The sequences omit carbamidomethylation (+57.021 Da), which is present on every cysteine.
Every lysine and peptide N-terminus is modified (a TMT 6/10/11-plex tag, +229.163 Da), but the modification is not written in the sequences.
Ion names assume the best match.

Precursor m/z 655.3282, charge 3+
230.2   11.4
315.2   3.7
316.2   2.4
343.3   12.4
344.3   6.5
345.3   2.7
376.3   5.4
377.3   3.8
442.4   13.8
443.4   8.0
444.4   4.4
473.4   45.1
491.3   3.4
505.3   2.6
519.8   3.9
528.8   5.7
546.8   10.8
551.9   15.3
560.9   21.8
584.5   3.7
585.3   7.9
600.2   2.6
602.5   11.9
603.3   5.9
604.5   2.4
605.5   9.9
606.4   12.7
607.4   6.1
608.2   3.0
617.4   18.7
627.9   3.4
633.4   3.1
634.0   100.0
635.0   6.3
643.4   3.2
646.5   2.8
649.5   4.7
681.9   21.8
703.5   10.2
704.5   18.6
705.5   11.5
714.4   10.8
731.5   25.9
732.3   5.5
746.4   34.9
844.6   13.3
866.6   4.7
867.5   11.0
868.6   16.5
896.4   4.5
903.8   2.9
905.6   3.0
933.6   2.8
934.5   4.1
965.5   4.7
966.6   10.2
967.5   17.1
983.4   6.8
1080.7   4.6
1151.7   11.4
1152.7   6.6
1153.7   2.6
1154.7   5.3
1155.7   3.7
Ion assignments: 376.3 y_1; 473.4 y_2; 491.3 y_6²⁺; 505.3 b_2; 551.9 b_7-H2O²⁺; 560.9 b_7²⁺; 584.5 y_3-H2O; 602.5 y_3; 603.3 y_3+i; 617.4 b_8²⁺; 681.9 b_9²⁺; 714.4 y_4-NH3; 731.5 y_4; 732.3 y_4+i; 746.4 b_10²⁺; 844.6 y_5; 868.6 a_5; 896.4 b_5; 965.5 b_6-H2O; 983.4 b_6
Candidates:
* DCM(+15.99)LMSHLEEPK | likely, 75%
* DCMLM(+15.99)SHLEEPK | unlikely, 20%
Same sequence; the site is what is uncertain.
Protein: Importin-11 (IPO11, Q9UI26) | Taxon: Homo sapiens | Measured neutral mass: 1962.963 Da

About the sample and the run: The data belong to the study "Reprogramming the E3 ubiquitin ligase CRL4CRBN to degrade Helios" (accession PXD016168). Organism of origin: Homo sapiens. Experimental condition: run type: fraction series; strain: Jurkat; material: cells; health: T-cell acute lymphoblastic leukemia cell line; time: 4 hours; tmt channels: vehicle (DMSO) x3, ALV1 1 µM, ALV2 1 µM; fraction: 11. Digestion enzyme: trypsin. The instrument in this experiment was Orbitrap Fusion Lumos; ions were fragmented by CID. MS2 resolution: low (0.5 m/z tolerance).